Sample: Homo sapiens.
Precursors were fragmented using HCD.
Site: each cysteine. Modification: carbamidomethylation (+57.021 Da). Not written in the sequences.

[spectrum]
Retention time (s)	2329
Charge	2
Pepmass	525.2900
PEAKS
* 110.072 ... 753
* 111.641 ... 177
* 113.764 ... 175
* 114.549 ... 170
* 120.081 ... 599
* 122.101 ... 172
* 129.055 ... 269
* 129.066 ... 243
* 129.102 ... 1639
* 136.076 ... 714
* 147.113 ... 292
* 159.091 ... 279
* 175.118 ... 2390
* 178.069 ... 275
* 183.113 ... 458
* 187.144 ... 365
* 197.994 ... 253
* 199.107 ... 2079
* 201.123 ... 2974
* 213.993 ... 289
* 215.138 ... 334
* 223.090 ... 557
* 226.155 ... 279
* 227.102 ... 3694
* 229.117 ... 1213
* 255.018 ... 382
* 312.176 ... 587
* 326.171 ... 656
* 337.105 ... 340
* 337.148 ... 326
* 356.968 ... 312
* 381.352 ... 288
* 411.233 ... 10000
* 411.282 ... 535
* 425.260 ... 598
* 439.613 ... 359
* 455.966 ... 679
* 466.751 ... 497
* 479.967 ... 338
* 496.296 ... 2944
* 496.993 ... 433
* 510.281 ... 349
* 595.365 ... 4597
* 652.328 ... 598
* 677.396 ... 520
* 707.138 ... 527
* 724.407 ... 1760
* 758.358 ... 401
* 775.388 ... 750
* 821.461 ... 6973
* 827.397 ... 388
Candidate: VEPEVAIHR, probability 0.99
PTMs: none
Calculated monoisotopic mass: 1048.5665 Da
Precursor error: -1.0 ppm
Share of listed intensity explained: 73%
Protein match: Small ribosomal subunit protein uS10 (RPS20, P60866)
Location: 11-19
Residues whose order the peaks leave open: V1-E2
Ions assigned: {"411.233": "y7²⁺", "821.461": "y7", "595.365": "y5", "227.102": "EP internal", "201.123": "a2", "496.296": "y4", "175.118": "y1", "199.107": "EP-CO internal", "724.407": "y6", "229.117": "b2", "110.072": "Imm-H", "326.171": "b3", "425.260": "y3", "312.176": "y2", "466.751": "y8-H2O²⁺"}